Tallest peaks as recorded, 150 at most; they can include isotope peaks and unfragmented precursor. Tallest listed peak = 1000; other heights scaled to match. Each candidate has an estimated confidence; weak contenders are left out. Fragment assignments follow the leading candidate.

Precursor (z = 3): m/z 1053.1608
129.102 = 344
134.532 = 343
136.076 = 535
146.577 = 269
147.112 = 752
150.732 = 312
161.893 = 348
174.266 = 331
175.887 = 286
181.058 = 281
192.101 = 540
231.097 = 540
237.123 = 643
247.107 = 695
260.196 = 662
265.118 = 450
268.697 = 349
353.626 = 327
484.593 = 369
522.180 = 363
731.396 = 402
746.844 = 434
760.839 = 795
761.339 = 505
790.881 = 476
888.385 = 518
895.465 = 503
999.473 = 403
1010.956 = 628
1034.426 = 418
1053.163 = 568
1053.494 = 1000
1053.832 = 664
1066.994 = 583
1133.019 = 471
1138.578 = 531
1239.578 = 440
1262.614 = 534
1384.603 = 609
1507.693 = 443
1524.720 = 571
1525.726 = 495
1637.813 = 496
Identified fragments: 129.102 y1-H2O, 136.076 imm Y, 147.112 y1, 231.097 internal-TE, 237.123 a2, 247.107 b2-H2O, 260.196 y2, 265.118 b2, 522.180 internal-YEND, 731.396 y6, 760.839 b14++, 761.339 b14++ isotope, 1053.163 precursor+++, 1053.494 precursor+++ isotope, 1053.832 precursor+++ 2nd isotope, 1066.994 b19++, 1138.578 y9, 1384.603 b24-NH3++, 1507.693 y12-NH3, 1524.720 y12, 1525.726 y12 isotope, 1637.813 y13
Candidates: {"YTEGDTATKGDLMHIQEELMYENDLLK": "highly likely"}
Calculated mass: 3156.4631 Da; Cleavages seen: 8 of 26; Neutral mass: 3156.461 Da; Stretches of unproven order: Y1-T2, E3-H14, Q16-E18, M20-Y21, E22-L25

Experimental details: Digestion enzyme: trypsin. Instrument for these spectra: Q Exactive.